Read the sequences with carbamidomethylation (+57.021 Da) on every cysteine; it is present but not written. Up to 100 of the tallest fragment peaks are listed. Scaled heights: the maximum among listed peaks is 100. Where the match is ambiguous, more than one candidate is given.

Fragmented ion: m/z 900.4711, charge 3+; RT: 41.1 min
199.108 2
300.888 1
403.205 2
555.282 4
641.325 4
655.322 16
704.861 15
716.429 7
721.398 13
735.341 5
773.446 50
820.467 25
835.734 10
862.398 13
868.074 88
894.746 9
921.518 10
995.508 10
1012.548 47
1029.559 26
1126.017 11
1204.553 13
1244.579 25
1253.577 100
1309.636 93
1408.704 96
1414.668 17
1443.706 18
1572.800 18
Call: VVTNAHVVTGSDEVYVQQGGTGQLLK
ID confidence: very likely, 90%
Precursor error: -0.4 ppm; Bond coverage: 8 of 25; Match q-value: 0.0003; Neutral mass: 2698.391 Da
Ions assigned:
| m/z | ion |
|---|---|
| 655.32 | b(13)^2+ |
| 704.86 | b(14)^2+ |
| 716.43 | y(7) |
| 721.40 | b(7) |
| 773.45 | y(8) |
| 820.47 | b(8) |
| 921.52 | b(9) |
| 1012.55 | y(10)-NH3 |
| 1029.56 | y(10) |
| 1309.64 | b(13) |
| 1408.70 | b(14) |

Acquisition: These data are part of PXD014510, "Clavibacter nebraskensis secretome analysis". This one is from Clavibacter nebraskensis NCPPB 2581. Conditions of this sample: material: bacterial secretome; strain: DOAB232 (weakly aggressive); medium: tomato xylem sap (non-host). Digestion: trypsin. Measurements were performed with Q Exactive as the instrument.